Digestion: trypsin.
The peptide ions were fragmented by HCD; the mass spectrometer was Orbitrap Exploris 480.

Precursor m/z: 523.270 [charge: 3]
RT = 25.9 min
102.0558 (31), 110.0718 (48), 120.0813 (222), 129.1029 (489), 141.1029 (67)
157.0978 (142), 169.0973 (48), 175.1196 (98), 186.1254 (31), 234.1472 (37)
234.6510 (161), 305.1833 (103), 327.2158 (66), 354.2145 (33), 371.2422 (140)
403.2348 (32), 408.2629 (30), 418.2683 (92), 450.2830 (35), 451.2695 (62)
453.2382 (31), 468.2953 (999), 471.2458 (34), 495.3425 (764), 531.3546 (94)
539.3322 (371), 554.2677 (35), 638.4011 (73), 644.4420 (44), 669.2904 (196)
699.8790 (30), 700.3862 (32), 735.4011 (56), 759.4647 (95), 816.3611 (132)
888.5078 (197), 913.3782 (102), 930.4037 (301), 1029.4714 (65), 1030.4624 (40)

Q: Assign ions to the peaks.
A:
175.1196	y1
371.2422	y3
186.1254	y3^2
468.2953	y4
234.6510	y4^2
539.3322	y5
638.4011	y6
554.2677	b4
669.2904	b5
816.3611	b6
930.4037	b7
1029.4714	b8
354.2145	y3-NH3
450.2830	y4-H2O
451.2695	y4-NH3
913.3782	b7-NH3
141.1029	int AP-CO
169.0973	int AP
120.0813	immonium F

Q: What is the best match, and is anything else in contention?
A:
1. KYFDDFNVAPPVR (very strong)
Further peaks fit a co-eluting peptide: GVEDILIASK (2+, m/z 522.80): b2 157.0978, y2 234.1472, y3 305.1833, y4 418.2683, y5 531.3546, y7 759.4647, y8 888.5078